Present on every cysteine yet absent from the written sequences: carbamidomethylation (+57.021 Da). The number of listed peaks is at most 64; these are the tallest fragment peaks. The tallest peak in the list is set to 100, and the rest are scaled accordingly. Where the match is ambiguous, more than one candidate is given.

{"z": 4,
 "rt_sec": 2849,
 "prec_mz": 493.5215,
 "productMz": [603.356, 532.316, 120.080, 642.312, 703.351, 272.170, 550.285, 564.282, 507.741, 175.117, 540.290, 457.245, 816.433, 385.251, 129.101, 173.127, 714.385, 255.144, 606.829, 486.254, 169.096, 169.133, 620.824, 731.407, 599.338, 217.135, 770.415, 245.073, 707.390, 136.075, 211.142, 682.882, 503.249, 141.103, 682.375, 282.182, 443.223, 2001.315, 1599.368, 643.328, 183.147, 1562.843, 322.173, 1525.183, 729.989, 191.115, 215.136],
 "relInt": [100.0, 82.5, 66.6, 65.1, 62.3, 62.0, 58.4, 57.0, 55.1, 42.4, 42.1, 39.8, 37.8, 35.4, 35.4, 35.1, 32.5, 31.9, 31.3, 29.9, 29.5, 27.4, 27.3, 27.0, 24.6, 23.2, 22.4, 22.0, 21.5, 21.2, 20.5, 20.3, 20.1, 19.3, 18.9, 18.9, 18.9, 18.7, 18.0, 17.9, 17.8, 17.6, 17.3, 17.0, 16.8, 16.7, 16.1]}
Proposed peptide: ERDQIKDEIIQAFLPR (confidence 99%)
Formula: C87H143N25O27; Calculated mass: 1970.0585 Da; Matched intensity: 52%; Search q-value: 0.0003
Assigned peaks: y1 +R 175.12, y2 +P 272.17, y3 +L 385.25, y4 +F 532.32, y5 +A 603.36, y6 +Q 731.41, b5 642.31, b6 +K 770.42, b7(2+) +D 443.22, b8(2+) +E 507.74, b9(2+) +I 564.28, b10(2+) +I 620.82, y2-NH3 255.14, y6-NH3 714.39, int(LP-CO) 183.15, int(LP) 211.14, int(DE) 245.07, int(IKDE) 486.25, F immonium 120.08

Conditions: The sample was digested using trypsin. Instrument used: Orbitrap Exploris 480. Fragmentation used: HCD.